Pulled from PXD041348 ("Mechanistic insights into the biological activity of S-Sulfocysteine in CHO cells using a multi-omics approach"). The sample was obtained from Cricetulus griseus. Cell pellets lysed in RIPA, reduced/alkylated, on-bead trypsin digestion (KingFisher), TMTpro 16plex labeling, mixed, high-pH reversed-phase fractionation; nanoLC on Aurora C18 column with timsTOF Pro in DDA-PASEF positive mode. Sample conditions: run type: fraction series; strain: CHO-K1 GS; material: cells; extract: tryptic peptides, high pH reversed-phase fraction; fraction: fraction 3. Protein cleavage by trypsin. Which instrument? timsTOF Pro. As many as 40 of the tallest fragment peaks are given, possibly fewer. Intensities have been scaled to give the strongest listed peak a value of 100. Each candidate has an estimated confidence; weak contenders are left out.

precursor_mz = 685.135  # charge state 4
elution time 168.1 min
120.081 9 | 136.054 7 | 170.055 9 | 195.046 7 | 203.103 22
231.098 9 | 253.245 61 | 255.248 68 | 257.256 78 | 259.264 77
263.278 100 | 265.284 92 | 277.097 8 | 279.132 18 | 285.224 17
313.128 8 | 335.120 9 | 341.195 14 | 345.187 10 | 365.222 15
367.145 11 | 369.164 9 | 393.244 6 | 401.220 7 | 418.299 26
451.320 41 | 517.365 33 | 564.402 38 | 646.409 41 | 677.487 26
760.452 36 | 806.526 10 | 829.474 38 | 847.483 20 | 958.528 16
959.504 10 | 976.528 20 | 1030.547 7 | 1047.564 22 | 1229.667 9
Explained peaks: y1 +K[TMTpro] 451.32, y2 +L 564.40, y3 +L 677.49, y4 +E 806.53, b1 +[TMTpro]-I 418.30, b2 +V 517.37, b3 +E 646.41, b4 +N 760.45, b5 +S 847.48, b6 +E 976.53, b7 +A 1047.56, b5-18 829.47, b6-17 959.50, b9-18 1229.67
Candidates:
1. [TMTpro]-IVENSEAVTEILNNTELLK[TMTpro], probability 90%
Formula: C108[13C]14H207N25[15N]4O40; Explained intensity: 35%; Measured neutral mass: 2736.511 Da